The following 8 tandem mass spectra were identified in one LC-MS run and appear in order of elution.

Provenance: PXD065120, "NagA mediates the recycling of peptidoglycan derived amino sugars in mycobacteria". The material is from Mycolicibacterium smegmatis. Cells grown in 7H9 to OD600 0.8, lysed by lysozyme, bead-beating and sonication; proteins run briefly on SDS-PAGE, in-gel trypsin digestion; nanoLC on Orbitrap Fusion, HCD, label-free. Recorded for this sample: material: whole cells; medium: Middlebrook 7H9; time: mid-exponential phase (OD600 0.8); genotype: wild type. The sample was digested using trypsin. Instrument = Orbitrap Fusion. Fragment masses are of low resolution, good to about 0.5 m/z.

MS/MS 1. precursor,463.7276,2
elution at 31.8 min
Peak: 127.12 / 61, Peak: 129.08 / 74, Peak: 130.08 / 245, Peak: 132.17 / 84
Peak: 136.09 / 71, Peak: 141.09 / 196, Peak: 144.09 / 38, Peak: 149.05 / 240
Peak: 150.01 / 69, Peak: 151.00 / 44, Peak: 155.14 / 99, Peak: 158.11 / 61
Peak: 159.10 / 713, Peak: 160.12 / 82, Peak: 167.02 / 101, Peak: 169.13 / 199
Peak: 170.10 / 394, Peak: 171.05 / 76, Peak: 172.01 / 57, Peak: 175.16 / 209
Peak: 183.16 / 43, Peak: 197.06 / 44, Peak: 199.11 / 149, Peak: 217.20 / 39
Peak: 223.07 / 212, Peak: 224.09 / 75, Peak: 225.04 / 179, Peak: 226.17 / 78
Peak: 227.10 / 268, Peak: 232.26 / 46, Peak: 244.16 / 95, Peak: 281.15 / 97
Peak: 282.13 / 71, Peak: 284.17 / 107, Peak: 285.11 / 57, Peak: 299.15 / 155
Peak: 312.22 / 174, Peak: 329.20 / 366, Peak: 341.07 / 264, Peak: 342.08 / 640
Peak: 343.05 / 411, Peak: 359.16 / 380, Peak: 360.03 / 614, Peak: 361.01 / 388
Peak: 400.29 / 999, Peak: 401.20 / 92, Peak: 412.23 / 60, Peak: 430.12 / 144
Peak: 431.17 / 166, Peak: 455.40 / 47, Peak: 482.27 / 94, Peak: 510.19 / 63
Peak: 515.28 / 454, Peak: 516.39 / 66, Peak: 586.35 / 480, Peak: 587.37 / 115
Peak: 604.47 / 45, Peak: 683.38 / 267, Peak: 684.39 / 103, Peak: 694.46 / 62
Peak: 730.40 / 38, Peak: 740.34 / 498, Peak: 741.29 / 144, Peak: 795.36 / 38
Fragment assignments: 175.16 is y1 +R; 232.26 is y2 +G; 329.20 is y3 +P; 400.29 is y4 +A; 515.28 is y5 +D; 586.35 is y6 +A; 683.38 is y7 +P; 342.08 is y7++; 740.34 is y8 +G; 244.16 is b2 +WG; 341.07 is b3 +P; 412.23 is b4 +A; 158.11 is y1-NH3; 312.22 is y3-NH3; 401.20 is y4 isotope; 516.39 is y5 isotope; 587.37 is y6 isotope; 684.39 is y7 isotope; 741.29 is y8 isotope
Putative IDs:
- WGPADAPGR: 99%
Modified residues: none
Error: +0.0 ppm
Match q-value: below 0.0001

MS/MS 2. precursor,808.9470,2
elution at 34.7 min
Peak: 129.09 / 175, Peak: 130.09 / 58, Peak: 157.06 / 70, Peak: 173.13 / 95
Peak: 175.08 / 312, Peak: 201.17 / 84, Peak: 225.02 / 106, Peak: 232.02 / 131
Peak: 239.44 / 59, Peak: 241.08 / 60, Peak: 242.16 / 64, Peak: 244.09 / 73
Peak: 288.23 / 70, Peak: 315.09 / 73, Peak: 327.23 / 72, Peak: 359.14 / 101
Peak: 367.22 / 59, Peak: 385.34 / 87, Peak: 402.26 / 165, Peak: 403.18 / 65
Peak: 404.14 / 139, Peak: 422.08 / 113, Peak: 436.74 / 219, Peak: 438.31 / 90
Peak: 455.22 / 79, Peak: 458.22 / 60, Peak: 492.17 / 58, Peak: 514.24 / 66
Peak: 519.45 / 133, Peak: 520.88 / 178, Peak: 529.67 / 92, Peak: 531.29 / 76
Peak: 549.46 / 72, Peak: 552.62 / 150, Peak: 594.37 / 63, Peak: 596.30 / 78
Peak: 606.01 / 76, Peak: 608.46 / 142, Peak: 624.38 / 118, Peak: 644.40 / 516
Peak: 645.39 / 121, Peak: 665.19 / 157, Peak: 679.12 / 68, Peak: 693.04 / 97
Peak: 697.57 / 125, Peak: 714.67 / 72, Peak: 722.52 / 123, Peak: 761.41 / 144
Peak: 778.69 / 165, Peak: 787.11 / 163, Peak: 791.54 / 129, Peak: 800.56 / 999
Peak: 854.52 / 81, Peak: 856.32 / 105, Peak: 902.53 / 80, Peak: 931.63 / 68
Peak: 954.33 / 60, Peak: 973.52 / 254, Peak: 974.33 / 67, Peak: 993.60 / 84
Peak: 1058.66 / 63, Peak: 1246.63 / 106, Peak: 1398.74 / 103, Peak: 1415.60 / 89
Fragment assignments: 175.08 is y1 +R; 402.26 is y3 +LN; 531.29 is y4 +E; 644.40 is y5 +I; 856.32 is y7 +PD; 993.60 is y8 +H; 1246.63 is y11 +PGV; 624.38 is b6; 761.41 is b7 +H; 973.52 is b9 +PD; 608.46 is b11++ +IE; 157.06 is y1-H2O; 514.24 is y4-NH3; 129.09 is a1; 242.16 is a2; 596.30 is a6; 1058.66 is a10; 645.39 is y5 isotope; 974.33 is b9 isotope
Putative IDs:
- RITPGVHPDIELNR: 99%
Modified residues: none
Error: +0.0 ppm
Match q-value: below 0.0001

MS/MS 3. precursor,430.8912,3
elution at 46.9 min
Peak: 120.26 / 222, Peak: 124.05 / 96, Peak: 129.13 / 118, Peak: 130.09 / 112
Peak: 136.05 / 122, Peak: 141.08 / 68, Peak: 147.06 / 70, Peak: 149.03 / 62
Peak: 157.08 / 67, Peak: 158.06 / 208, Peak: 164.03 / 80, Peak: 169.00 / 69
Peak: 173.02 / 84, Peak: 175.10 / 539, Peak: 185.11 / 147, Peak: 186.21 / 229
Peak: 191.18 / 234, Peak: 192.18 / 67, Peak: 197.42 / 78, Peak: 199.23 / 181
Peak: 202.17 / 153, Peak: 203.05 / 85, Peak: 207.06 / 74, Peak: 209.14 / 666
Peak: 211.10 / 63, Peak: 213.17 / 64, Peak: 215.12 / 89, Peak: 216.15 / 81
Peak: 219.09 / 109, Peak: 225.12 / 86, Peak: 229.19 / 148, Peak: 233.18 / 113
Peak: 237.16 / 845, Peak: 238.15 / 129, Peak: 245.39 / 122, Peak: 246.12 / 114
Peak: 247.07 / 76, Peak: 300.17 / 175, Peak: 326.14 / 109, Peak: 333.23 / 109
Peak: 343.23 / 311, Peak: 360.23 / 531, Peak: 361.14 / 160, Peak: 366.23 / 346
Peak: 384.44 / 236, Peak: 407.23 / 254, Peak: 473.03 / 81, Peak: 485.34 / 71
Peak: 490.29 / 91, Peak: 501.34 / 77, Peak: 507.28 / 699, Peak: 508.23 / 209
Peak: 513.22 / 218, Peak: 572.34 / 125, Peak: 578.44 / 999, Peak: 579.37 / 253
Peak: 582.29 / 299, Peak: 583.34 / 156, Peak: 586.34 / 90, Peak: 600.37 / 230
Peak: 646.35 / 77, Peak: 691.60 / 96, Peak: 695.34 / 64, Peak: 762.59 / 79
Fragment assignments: 175.10 is y1 +R; 246.12 is y2 +A; 360.23 is y3 +N; 507.28 is y4 +F; 578.44 is y5 +A; 237.16 is b2 +HV; 513.22 is b4 +FE; 600.37 is b5 +S; 157.08 is y1-H2O; 229.19 is y2-NH3; 343.23 is y3-NH3; 490.29 is y4-NH3; 366.23 is b3-H2O; 582.29 is b5-H2O; 695.34 is b6-H2O; 209.14 is a2; 485.34 is a4; 361.14 is y3 isotope; 508.23 is y4 isotope; 579.37 is y5 isotope
Putative IDs:
- HVFESLAFNAR: 99%
Modified residues: none
Error: +0.1 ppm
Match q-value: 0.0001

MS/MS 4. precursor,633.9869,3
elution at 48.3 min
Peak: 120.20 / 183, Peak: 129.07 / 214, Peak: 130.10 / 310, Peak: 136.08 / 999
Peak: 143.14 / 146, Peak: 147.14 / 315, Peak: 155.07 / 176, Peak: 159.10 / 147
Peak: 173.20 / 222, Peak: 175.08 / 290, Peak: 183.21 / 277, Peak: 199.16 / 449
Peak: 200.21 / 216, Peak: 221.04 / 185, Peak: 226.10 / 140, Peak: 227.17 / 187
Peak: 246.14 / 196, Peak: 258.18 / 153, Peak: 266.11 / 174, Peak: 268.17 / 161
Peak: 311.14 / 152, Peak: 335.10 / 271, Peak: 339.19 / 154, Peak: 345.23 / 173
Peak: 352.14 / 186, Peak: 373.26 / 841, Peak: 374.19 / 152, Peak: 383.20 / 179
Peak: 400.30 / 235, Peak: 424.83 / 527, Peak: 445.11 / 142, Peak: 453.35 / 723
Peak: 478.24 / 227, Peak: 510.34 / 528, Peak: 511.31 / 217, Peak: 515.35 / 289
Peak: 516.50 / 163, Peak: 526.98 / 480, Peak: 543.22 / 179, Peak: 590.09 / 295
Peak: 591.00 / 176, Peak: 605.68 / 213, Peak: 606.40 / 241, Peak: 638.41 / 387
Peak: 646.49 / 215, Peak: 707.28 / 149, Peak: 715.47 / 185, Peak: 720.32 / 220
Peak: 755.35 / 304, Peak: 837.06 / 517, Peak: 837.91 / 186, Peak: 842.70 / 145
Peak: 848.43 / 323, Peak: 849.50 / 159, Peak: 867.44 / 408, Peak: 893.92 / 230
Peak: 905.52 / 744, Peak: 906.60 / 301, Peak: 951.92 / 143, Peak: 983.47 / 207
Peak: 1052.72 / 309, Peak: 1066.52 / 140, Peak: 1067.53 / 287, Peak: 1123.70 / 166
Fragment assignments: 175.08 is y1 +R; 373.26 is y3 +PT; 510.34 is y4 +H; 638.41 is y5 +Q; 905.52 is y8 +GPL; 453.35 is y8++; 1052.72 is y9 +F; 1123.70 is y10 +A; 221.04 is b2 +YG; 335.10 is b3 +N; 424.83 is b8++; 258.18 is y2-H2O; 755.35 is b14-H2O++; 526.98 is y9++ or b10++; 848.43 is y7 or b8; 120.20 is immonium F; 136.08 is immonium Y; 374.19 is y3 isotope; 511.31 is y4 isotope; 906.60 is y8 isotope
Putative IDs:
- YGNQNLSAFGPLQHPTR: 99%
Modified residues: none
Error: +0.1 ppm
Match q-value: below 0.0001

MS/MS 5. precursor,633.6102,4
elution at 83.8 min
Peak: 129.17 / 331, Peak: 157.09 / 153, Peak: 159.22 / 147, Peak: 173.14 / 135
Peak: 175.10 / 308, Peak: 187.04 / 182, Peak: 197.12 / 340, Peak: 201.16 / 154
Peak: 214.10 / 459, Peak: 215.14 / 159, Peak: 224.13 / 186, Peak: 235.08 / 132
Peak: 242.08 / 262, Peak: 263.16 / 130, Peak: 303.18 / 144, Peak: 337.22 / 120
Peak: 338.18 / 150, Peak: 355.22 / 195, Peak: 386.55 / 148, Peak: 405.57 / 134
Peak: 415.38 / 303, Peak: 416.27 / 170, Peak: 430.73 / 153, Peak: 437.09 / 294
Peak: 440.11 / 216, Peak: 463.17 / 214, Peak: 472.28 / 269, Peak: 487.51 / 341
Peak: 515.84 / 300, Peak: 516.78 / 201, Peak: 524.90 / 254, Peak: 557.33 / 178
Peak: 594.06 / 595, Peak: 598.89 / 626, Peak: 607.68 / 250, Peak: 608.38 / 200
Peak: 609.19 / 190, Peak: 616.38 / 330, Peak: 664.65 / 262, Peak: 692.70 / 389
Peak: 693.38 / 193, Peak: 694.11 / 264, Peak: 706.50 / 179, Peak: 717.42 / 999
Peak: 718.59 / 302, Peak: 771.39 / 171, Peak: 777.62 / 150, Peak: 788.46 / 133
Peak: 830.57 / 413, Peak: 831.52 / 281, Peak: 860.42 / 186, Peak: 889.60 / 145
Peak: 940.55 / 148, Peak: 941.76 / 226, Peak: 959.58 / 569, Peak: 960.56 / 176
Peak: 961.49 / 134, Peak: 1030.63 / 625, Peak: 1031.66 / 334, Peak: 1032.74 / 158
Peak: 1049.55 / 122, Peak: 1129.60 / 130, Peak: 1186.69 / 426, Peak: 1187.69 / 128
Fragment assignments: 175.10 is y1 +R; 303.18 is y2 +K; 416.27 is y3 +I; 487.51 is y4 +A; 616.38 is y5 +E; 717.42 is y6 +T; 830.57 is y7 +L; 959.58 is y8 +E; 1030.63 is y9 +A; 515.84 is y9++; 1129.60 is y10 +V; 1186.69 is y11 +G; 594.06 is y11++; 940.55 is y18++; 242.08 is b2 +QL; 355.22 is b3 +L; 157.09 is y1-H2O; 224.13 is b2-H2O; 337.22 is b3-H2O; 338.18 is b3-NH3; 771.39 is b7-H2O; 1049.55 is b21-H2O++; 214.10 is a2; 718.59 is y6 isotope; 831.52 is y7 isotope; 960.56 is y8 isotope; 1031.66 is y9 isotope; 1187.69 is y11 isotope
Putative IDs:
- QLLPAEHTAVATIGVAELTEAIKR: 99%
Modified residues: none
Error: -0.1 ppm
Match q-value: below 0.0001

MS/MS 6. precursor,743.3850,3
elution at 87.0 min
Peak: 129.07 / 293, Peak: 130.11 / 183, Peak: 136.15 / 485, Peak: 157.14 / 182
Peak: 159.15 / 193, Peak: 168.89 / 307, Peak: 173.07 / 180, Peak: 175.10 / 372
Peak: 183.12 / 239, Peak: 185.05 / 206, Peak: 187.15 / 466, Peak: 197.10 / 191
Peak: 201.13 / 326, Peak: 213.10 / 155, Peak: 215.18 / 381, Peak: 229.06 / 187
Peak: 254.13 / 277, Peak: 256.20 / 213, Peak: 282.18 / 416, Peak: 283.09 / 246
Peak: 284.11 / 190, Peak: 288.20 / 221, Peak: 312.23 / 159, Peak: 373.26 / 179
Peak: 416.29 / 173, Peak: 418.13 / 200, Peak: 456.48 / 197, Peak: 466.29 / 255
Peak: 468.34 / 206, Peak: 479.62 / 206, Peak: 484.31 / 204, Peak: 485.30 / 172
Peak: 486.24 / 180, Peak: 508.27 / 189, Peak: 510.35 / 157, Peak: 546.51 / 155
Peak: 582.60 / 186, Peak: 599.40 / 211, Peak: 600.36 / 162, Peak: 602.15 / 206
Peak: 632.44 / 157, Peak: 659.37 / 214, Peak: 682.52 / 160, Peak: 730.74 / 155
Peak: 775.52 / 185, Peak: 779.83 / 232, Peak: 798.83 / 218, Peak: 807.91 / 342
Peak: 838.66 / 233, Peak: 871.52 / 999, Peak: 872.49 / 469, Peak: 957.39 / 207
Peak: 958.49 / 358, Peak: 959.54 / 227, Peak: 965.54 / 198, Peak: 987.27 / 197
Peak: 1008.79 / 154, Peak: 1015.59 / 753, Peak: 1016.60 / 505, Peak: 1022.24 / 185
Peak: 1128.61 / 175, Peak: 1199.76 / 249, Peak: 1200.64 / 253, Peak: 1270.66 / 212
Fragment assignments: 659.37 is y5; 871.52 is y7 +PD; 1015.59 is y9 +GS; 1128.61 is y10 +L; 1199.76 is y11 +A; 807.91 is y15++; 187.15 is b2 +EG; 282.18 is b3-H2O; 484.31 is b5-H2O; 159.15 is a2; 958.49 is b9 or y8; 1270.66 is y12 or b13; 872.49 is y7 isotope; 1016.60 is y9 isotope
Putative IDs:
- EGISDLTELAALGSPDQVREK: 90%
Modified residues: none
Error: -0.0 ppm
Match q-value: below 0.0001

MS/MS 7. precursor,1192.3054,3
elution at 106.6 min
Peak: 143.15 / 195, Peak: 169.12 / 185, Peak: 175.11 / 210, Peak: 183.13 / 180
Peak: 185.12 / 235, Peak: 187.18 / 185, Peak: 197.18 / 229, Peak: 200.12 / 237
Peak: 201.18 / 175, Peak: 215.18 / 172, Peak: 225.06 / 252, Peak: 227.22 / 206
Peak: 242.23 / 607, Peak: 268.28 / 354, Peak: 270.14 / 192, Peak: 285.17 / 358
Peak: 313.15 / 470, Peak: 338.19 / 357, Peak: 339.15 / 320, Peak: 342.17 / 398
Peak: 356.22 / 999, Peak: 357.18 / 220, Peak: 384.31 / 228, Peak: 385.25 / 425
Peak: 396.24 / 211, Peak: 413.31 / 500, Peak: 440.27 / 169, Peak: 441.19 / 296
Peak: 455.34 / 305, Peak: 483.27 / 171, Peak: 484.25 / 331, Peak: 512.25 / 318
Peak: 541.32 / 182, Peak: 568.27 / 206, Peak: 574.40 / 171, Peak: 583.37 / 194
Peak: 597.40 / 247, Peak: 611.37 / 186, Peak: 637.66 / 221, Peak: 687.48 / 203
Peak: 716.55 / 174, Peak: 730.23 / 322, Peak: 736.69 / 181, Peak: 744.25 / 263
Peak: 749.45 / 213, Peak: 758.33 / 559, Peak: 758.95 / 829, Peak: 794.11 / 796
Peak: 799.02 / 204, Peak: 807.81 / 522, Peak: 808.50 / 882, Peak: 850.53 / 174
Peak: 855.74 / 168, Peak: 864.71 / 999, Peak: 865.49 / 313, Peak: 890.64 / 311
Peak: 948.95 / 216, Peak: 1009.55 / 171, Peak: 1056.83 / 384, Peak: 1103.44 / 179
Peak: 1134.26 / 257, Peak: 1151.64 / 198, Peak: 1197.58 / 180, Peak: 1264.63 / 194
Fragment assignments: 356.22 is y3 +HSL; 455.34 is y4 +V; 568.27 is y5 +L; 143.15 is b2 +AA; 242.23 is b3 +V; 313.15 is b4 +A; 384.31 is b5 +A; 441.19 is b6 +G; 512.25 is b7 +A; 583.37 is b8 +A; 890.64 is b11 +GHI; 1151.64 is b13 +FN; 1264.63 is b14 +L; 730.23 is b16++ +GH; 758.33 is b17++ +G; 807.81 is b18++ +V; 864.71 is b19++ +L; 948.95 is b21++ +PA; 1056.83 is b23++ +TD; 794.11 is b26+++ +PGI; 799.02 is b18-H2O++; 855.74 is b19-H2O++; 1009.55 is a12; 749.45 is a10 or b17-H2O++; 357.18 is y3 isotope
Putative IDs:
- AAVAAGAAGHIFNLGHGVLPATDPGIITDAVELVHSL: 99%
Modified residues: none
Error: +0.0 ppm
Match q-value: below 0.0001

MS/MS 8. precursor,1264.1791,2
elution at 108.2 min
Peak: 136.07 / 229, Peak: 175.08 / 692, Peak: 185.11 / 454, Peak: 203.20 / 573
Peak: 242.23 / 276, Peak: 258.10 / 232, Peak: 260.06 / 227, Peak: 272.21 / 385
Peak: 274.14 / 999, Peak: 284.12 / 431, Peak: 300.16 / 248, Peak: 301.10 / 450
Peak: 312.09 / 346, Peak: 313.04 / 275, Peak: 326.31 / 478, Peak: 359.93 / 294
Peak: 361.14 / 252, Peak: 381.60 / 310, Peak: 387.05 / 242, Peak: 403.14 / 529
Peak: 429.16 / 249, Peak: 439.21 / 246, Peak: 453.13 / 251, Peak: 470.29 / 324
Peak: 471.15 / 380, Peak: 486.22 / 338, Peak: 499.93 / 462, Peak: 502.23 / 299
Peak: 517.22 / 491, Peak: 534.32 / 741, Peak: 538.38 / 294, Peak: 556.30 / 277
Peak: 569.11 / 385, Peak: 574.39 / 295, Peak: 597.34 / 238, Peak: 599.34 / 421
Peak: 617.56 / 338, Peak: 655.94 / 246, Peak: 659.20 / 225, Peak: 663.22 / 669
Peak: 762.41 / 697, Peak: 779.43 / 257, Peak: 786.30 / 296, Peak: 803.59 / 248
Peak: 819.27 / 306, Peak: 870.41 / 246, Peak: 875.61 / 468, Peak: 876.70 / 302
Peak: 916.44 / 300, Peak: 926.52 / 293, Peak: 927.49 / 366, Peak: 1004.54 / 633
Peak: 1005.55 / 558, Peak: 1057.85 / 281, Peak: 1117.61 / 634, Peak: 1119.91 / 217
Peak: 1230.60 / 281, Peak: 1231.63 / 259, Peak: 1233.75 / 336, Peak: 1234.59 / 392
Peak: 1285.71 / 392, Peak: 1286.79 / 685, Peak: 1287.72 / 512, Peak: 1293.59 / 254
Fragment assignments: 260.06 is y2 +LK; 1285.71 is y12; 185.11 is b2 +AL; 284.12 is b3 +V; 486.22 is b5 +AM; 599.34 is b6 +L; 916.44 is b9 +EGM; 242.23 is y2-H2O; 870.41 is y8-NH3
Putative IDs:
- ALVAMLEGMVAGVPITSEEIGAQLK: 90%
Modified residues: none
Error: -0.0 ppm
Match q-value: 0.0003